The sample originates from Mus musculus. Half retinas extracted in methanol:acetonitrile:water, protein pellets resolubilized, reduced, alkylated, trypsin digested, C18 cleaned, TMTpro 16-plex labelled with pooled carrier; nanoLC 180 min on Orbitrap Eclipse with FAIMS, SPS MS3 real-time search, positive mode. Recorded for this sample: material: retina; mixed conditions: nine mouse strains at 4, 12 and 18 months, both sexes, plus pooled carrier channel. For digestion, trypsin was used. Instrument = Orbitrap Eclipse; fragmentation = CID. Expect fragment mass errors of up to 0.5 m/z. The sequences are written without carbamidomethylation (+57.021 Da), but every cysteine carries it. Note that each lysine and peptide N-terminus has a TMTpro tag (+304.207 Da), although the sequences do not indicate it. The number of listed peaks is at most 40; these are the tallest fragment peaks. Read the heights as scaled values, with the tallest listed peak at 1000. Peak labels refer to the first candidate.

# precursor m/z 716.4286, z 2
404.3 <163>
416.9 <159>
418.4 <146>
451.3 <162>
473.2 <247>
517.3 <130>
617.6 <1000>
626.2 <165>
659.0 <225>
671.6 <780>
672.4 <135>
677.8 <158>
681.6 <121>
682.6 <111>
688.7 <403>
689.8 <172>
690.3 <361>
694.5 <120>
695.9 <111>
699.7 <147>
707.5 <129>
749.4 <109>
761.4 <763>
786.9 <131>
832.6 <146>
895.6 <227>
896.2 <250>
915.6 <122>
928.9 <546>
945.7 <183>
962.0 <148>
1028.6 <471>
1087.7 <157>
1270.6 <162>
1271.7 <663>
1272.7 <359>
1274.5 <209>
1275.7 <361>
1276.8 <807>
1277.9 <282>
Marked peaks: 671.6 (y7), 915.6 (y9), 1028.6 (y10), 404.3 (b1), 517.3 (b2), 761.4 (b4), 832.6 (b5), 945.7 (b6), 1087.7 (b8), 707.5 (prec-18^2)
First choice: VLEDALAAIGR
Certainty: almost certain
Modified residues: only the fixed ones
Formula: C57[13C]7H111N15[15N]2O19
Precursor mass error: +0.6 ppm
Matched intensity: 27%
Bond coverage: 6 of 10
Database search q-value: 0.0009
From protein: Death domain-containing membrane protein NRADD (Nradd, Q8CJ26)
Protein positions: 201-211
Protein's organism: Mus musculus
Neutral mass: 1430.843 Da